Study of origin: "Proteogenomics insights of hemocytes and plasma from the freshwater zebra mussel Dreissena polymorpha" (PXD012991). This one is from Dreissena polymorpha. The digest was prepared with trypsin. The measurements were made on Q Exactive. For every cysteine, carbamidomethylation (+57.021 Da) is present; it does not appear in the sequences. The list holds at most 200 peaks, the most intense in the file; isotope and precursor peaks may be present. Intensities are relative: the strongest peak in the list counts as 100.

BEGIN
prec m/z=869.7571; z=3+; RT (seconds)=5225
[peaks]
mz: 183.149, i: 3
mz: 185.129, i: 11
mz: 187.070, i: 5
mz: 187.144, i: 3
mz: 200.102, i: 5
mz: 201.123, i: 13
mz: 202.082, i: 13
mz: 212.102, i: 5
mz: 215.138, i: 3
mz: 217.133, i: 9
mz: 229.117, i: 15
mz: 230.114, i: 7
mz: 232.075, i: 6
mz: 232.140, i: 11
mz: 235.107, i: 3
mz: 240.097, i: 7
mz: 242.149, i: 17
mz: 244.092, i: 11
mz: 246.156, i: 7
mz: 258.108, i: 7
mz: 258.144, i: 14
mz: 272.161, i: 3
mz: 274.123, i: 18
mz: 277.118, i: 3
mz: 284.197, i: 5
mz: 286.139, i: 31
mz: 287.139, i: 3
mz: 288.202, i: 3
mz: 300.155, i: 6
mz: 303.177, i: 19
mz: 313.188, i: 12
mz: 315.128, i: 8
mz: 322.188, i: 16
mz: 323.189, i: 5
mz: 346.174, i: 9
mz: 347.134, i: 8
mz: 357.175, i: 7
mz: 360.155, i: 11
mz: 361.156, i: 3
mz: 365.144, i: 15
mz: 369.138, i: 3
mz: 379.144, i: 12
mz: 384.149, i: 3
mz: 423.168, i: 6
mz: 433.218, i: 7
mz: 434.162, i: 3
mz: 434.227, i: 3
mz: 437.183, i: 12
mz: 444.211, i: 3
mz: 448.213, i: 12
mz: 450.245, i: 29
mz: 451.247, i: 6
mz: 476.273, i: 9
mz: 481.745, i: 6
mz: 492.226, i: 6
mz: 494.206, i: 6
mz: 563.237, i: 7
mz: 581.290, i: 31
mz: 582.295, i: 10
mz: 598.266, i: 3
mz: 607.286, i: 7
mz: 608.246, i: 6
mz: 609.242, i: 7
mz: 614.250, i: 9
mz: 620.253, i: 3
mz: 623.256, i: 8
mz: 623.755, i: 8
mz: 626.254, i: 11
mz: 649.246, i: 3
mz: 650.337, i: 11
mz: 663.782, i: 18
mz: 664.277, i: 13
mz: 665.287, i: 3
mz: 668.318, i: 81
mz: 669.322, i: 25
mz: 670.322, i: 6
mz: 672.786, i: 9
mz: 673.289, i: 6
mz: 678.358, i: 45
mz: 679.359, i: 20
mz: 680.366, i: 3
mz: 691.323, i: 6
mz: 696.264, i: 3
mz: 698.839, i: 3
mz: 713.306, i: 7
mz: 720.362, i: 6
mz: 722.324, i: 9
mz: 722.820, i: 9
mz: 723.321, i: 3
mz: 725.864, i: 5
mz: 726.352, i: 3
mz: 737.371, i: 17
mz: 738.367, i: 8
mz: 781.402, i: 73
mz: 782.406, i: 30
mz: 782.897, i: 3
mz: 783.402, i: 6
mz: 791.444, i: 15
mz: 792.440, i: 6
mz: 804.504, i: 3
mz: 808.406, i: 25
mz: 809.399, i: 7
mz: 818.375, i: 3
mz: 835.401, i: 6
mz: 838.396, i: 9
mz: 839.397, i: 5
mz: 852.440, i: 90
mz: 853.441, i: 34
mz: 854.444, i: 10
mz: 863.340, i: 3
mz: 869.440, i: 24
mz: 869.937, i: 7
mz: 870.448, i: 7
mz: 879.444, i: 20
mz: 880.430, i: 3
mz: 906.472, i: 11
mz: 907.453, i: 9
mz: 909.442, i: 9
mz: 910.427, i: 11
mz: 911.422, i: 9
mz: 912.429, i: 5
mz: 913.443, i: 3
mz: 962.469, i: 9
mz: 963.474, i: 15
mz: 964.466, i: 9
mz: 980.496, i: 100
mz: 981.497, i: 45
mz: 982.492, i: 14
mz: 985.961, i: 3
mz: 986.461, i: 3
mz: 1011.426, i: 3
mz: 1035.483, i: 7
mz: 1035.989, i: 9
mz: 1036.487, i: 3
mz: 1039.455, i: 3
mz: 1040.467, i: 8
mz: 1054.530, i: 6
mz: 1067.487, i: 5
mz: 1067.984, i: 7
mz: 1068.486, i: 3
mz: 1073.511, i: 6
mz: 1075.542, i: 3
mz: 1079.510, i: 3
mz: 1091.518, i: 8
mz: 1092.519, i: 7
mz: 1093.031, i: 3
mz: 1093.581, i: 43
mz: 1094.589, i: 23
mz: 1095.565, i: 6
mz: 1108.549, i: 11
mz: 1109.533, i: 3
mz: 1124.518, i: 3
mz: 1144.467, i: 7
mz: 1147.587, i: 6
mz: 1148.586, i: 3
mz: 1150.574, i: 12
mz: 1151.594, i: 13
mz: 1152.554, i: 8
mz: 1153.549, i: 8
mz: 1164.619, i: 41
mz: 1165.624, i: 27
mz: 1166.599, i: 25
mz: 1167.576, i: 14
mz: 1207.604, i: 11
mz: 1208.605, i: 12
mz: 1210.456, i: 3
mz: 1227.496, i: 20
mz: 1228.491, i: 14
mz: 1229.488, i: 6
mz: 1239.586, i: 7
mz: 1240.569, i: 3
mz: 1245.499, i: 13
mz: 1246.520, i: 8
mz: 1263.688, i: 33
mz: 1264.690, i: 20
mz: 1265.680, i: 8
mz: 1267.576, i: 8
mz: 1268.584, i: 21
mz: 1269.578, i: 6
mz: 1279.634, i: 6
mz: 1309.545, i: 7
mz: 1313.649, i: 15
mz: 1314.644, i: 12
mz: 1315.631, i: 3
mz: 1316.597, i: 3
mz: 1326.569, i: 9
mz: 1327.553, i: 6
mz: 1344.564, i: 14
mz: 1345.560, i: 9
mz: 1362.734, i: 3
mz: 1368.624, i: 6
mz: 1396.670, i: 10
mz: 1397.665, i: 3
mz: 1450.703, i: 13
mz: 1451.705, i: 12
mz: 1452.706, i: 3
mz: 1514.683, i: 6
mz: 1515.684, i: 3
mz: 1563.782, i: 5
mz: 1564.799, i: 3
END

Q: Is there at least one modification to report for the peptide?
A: Modifications to report: none.

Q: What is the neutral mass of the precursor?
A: Mass (neutral) 2606.249 Da, computed as (m/z − 1.00728) × 3.

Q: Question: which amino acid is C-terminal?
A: Arginine (R)

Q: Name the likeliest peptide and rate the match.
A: NSYGGFSSTQDTVVALQALSMFGAR 99%

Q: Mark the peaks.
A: 185.13: AL internal | 200.10: QA internal | 201.12: TV internal | 202.08: b2 | 212.10: TQ-H2O internal | 230.11: TQ internal | 235.11: FS internal | 242.15: LQ internal | 244.09: QD internal | 246.16: y2 | 272.16: ALS internal | 284.20: VAL internal | 303.18: y3 | 313.19: ALQ internal | 347.13: b3-H2O | 365.14: b3 | 423.17: SMFG internal | 433.22: y4-NH3 | 444.21: QDTV internal | 450.25: y4 | 451.25: y4 13C | 481.75: y9-H2O²⁺ | 581.29: y5 | 582.30: y5 13C | 608.25: b6-H2O | 626.25: b6 | 668.32: y6 | 669.32: y6 13C | 670.32: y6 13C2 | 696.26: b7-NH3 | 781.40: y7 | 782.41: y7 13C | 852.44: y8 | 853.44: y8 13C | 854.44: y8 13C2 | 963.47: y9-NH3 | 980.50: y9 | 981.50: y9 13C | 982.49: y9 13C2 | 1093.58: y10 | 1094.59: y10 13C | 1147.59: y11-NH3 | 1148.59: y11-NH3 13C | 1164.62: y11 | 1165.62: y11 13C | 1227.50: b12-H2O | 1228.49: b12-H2O 13C | 1229.49: b12-H2O 13C2 | 1245.50: b12 | 1263.69: y12 | 1264.69: y12 13C | 1326.57: b13-H2O | 1327.55: b13-NH3 | 1344.56: b13 | 1345.56: b13 13C | 1514.68: b15 | 1515.68: b15 13C
Further peaks fit a co-eluting peptide: LCYVALDFEQEMQTAASSSSLEK (3+), giving 274.12: b2 | 437.18: b3 | 476.27: y4 | 607.29: b5 | 650.34: y6 | 737.37: y7 | 808.41: y8 | 835.40: b7 | 879.44: y9 | 1108.55: y11 | 1239.59: y12 | 1368.62: y13